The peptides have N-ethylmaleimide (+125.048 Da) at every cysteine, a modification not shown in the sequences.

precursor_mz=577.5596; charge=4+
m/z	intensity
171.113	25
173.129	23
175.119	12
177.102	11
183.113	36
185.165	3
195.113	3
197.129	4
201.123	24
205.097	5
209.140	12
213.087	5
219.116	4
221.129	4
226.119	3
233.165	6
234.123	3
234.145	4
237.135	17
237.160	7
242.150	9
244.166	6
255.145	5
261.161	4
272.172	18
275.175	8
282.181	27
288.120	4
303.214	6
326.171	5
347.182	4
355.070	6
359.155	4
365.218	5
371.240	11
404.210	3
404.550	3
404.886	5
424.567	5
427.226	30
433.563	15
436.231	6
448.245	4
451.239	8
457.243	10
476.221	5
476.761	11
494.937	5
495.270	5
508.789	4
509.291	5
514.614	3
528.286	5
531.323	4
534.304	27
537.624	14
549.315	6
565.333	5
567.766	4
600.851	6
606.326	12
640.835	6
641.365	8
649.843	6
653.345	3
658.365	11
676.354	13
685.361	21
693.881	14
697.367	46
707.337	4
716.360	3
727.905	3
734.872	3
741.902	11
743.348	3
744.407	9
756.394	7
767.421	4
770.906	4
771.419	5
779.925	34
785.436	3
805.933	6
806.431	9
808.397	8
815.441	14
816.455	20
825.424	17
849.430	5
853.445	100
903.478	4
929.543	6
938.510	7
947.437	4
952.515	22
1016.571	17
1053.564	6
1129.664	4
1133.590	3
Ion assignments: 175.119 y1 +R, 272.172 y2 +P, 371.240 y3 +V, 534.304 y4 +Y, 697.367 y5 +Y, 825.424 y6 +Q, 938.510 y7 +L, 770.906 y13^2, 806.431 y14^2 +A, 237.135 b2 +HV, 436.231 b4 +QA, 549.315 b5 +I, 767.421 b7 +FA, 509.291 b9^2 +HL, 606.326 b11^2 +GH, 404.550 b11^3, 649.843 b12^2 +S, 433.563 b12^3, 685.361 b13^2 +A, 457.243 b13^3, 741.902 b14^2 +L, 494.937 b14^3, 805.933 b15^2 +Q, 537.624 b15^3, 255.145 y2-NH3, 808.397 y6-NH3, 347.182 b3-H2O, 640.835 b12-H2O^2, 676.354 b13-H2O^2, 209.140 a2, 404.886 b11^3 iso1, 495.270 b14^3 iso1
Top candidate: HVQAIFAHLGHSALQYYVPR
Reliability: 0.99
PTMs: none
Matched intensity: 34%
Bond coverage: 15 of 19
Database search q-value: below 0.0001
Neutral mass: 2306.209 Da
Stretches of unproven order: H1-V2, Q3-A4, H8-L9, G10-H11
Another precursor seems to contribute: VAATADALSLGDLVEKR, charge 3, m/z 576.99; its peaks: 171.113 b2, 242.150 b3, 303.214 y2, 531.323 y4, 816.455 y7, 929.543 y8, 1016.571 y9, 1129.664 y10

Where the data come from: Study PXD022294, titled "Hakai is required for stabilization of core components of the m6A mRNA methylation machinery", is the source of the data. Species of origin: Drosophila melanogaster. Sample conditions: strain: S2R+; material: cells; genotype: control knockdown (lacZ dsRNA). The protease here was trypsin. Spectra were acquired by HCD fragmentation; the instrument was Q Exactive Plus.